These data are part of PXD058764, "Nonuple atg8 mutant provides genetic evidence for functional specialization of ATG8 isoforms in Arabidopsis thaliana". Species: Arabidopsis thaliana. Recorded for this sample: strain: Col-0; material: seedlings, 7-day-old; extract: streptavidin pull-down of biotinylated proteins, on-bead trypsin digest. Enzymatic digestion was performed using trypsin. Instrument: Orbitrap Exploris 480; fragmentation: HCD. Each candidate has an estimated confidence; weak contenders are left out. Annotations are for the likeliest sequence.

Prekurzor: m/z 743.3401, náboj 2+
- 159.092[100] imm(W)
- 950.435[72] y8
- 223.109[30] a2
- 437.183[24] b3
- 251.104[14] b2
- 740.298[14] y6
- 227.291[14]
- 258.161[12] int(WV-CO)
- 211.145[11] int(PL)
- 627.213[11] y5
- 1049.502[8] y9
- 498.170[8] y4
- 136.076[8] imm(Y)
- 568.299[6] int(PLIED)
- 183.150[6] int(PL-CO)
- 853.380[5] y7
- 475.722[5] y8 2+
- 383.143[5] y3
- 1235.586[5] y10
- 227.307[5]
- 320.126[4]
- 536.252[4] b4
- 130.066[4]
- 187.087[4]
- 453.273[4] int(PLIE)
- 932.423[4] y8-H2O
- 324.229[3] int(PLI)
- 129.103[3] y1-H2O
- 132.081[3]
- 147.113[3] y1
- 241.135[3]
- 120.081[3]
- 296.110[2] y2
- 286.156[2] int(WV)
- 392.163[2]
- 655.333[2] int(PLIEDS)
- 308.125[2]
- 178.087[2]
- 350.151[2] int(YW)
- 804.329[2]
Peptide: SYWVPLIEDSC(mmts)K [almost certain]
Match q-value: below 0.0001
From protein: Small ribosomal subunit protein uS10c (RPS10, Q9LK61)
Location: 101-112
Residues whose order the peaks leave open: S1-Y2